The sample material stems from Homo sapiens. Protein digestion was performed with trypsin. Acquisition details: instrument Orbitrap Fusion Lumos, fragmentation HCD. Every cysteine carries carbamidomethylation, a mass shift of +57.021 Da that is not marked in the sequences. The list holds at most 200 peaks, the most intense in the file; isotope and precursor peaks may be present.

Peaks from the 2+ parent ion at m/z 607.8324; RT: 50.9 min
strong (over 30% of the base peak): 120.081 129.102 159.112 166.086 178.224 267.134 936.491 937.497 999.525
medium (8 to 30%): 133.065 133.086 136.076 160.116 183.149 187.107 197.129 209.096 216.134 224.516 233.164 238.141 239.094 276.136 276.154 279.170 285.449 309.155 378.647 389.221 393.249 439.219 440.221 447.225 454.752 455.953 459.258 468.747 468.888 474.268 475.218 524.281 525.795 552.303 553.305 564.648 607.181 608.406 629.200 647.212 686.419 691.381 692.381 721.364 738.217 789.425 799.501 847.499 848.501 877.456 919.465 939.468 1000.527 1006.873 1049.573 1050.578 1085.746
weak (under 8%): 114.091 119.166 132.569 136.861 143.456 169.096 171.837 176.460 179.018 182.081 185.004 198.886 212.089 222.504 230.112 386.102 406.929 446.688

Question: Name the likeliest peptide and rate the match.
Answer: SKPPNPPAFIF - 0.98

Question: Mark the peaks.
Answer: immonium F at 120.08, y1 at 166.09, b2 at 216.13, y2 at 279.17, int. PPN at 309.16, b9++ at 468.75, b5 at 524.28, y6 at 691.38, y6 iso1 at 692.38, b8 at 789.43, b9-NH3 at 919.47, b9 at 936.49, b9 iso1 at 937.50, y9 at 999.53, y9 iso1 at 1000.53, b10 at 1049.57, b10 iso1 at 1050.58

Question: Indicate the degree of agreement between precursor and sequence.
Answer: The calculated m/z equals 607.8320; accordingly, the error equals +0.6 ppm.